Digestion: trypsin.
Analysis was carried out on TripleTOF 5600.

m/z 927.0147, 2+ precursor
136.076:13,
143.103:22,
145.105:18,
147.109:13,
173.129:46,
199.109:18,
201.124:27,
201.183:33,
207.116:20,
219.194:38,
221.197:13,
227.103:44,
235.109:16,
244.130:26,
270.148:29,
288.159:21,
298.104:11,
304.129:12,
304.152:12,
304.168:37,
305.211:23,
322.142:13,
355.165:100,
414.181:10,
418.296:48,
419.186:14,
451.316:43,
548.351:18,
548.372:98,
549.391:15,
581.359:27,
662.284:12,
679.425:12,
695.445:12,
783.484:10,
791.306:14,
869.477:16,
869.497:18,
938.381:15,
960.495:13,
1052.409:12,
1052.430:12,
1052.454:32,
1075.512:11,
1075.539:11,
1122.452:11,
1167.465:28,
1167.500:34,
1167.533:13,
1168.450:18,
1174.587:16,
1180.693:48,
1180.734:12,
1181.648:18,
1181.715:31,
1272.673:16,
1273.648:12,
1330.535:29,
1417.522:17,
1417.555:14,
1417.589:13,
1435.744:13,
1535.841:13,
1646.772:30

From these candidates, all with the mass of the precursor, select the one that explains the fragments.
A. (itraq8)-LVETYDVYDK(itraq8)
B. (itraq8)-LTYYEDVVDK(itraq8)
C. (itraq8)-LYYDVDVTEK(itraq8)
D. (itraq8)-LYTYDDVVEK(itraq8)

Answer D: (itraq8)-LYTYDDVVEK(itraq8).

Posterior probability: 0.99
Fragment matches:
Imm-Y	136.076
cleaved tag	305.211
b1	418.296
y1	451.316
b2	581.359
y3	679.425
b5	960.495
b6	1075.512
b7	1174.587
y8	1272.673
b8	1273.648